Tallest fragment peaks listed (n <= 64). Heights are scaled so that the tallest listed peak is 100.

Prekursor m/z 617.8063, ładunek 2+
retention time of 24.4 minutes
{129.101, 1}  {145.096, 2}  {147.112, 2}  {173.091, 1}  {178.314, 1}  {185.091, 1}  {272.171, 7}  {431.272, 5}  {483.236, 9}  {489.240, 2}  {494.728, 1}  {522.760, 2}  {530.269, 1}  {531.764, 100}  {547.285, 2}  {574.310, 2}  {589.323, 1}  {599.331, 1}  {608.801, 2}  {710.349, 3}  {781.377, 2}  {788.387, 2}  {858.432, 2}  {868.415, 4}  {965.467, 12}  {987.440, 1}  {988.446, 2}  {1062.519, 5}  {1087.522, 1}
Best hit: TAPPSAYSSTPR (0.99)
Modifications: none; Calculated mass: 1233.5990 Da; Mass error: -0.7 ppm; Intensity explained: 86%; Cleavages seen: 7 of 11; Order taken from the database: T1-A2, S8-T10, P11-R12
Ion assignments:
531.764  y10++
965.467  y9
483.236  y9++
272.171  y2
1062.519  y10
868.415  y8
710.349  y6
522.760  y10-H2O++
781.377  y7
608.801  p-H2O++
145.096  a2
547.285  y5
173.091  b2
185.091  internal PS

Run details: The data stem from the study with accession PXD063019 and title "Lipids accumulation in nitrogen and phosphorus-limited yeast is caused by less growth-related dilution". Species in the dataset: Yarrowia lipolytica and Rhodotorula toruloides. Sample conditions: strain: IFO0880; material: cells; method: label-free data-dependent acquisition, Orbitrap Fusion Lumos. For digestion, trypsin was used. Fragmentation used: HCD.